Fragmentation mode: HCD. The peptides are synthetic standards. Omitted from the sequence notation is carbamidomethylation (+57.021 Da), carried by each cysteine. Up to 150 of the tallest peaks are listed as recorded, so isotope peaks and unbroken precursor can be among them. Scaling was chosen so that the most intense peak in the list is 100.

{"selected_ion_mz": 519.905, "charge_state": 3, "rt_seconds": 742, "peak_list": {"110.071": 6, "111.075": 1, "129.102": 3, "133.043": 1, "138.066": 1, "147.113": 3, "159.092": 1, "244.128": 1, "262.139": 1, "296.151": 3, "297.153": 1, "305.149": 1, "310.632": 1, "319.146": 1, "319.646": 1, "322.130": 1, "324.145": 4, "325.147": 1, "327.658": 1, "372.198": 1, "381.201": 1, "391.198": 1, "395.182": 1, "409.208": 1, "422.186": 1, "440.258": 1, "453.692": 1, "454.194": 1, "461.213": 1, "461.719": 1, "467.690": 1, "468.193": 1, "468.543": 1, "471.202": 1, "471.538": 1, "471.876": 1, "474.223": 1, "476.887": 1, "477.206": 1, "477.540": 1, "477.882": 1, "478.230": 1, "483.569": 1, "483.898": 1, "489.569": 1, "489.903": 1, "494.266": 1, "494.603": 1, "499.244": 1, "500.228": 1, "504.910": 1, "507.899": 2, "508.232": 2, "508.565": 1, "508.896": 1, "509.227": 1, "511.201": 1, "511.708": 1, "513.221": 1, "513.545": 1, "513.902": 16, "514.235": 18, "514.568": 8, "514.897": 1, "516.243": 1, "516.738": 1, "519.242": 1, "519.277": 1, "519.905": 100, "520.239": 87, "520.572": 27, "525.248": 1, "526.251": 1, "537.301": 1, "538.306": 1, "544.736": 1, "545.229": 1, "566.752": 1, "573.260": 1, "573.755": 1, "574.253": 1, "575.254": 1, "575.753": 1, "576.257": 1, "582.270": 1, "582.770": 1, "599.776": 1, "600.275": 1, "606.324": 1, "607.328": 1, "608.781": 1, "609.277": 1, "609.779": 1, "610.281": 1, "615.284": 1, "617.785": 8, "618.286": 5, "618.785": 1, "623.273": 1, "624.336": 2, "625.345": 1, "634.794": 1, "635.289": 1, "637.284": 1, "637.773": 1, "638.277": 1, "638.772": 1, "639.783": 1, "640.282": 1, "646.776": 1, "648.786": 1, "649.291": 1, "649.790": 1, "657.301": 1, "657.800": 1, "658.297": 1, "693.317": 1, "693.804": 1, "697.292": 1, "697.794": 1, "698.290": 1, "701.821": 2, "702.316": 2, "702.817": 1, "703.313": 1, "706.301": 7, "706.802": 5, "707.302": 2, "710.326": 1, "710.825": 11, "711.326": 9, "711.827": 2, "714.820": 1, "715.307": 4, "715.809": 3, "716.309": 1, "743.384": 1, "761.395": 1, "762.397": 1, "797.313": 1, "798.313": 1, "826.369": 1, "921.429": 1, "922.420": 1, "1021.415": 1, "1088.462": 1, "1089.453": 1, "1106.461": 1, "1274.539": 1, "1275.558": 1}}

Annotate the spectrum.
147.113: y1+ +K, 262.139: y2+ +D, 409.208: y3+ +F, 537.301: y4+ +K, 624.336: y5+ +S, 761.395: y6+ +H, 381.201: y6++, 921.429: y7+ +C, 461.213: y7++, 525.248: y8++ +Q, 582.270: y9++ +N, 617.785: y10++ +A, 710.825: y11++ +W, 324.145: b2+ +HW, 395.182: b3+ +A, 509.227: b4+ +N, 637.284: b5+ +Q, 319.146: b5++, 797.313: b6+ +C, 467.690: b7++ +H, 511.201: b8++ +S, 575.254: b9++ +K, 648.786: b10++ +F, 706.301: b11++ +D, 129.102: y1-H2O+, 244.128: y2-H2O+, 391.198: y3-H2O+, 606.324: y5-H2O+, 743.384: y6-H2O+, 372.198: y6-H2O++, 516.243: y8-H2O++, 573.260: y9-H2O++, 573.755: y9-NH3++, 608.781: y10-H2O++, 609.277: y10-NH3++, 701.821: y11-H2O++, 702.316: y11-NH3++, 310.632: b5-NH3++, 639.783: b10-H2O++, 697.292: b11-H2O++, 697.794: b11-NH3++, 296.151: a2+, 513.902: parent-H2O+++, 514.235: parent-NH3+++, 519.905: parent+++, 478.230: internal-SKFD, 500.228: internal-WANQ, 513.221: internal-CHSK, 110.071: Imm-H, 133.043: Imm-C(cam), 159.092: Imm-W, 111.075: Imm-H isotope, 297.153: a2+ isotope, 319.646: b5++ isotope, 325.147: b2+ isotope, 461.719: y7++ isotope, 468.193: b7++ isotope, 514.568: parent-NH3+++ isotope, 520.239: parent+++ isotope, 520.572: parent+++ 2nd isotope, 538.306: y4+ isotope, 574.253: y9-NH3++ isotope, 575.753: b9++ isotope, 576.257: b9++ 2nd isotope, 582.770: y9++ isotope, 607.328: y5-H2O+ isotope, 609.779: y10-NH3++ isotope, 610.281: y10-NH3++ 2nd isotope, 618.286: y10++ isotope, 618.785: y10++ 2nd isotope, 625.345: y5+ isotope, 640.282: b10-H2O++ isotope, 649.291: b10++ isotope, 649.790: b10++ 2nd isotope, 698.290: b11-NH3++ isotope, 702.817: y11-NH3++ isotope, 703.313: y11-NH3++ 2nd isotope, 706.802: b11++ isotope, 707.302: b11++ 2nd isotope, 711.326: y11++ isotope, 711.827: y11++ 2nd isotope, 762.397: y6+ isotope, 798.313: b6+ isotope

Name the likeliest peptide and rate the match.
HWANQCHSKFDK (prob. 0.99)

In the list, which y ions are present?
y1, y2, y3, y4, y5, y6, y7, y8, y9, y10 and y11.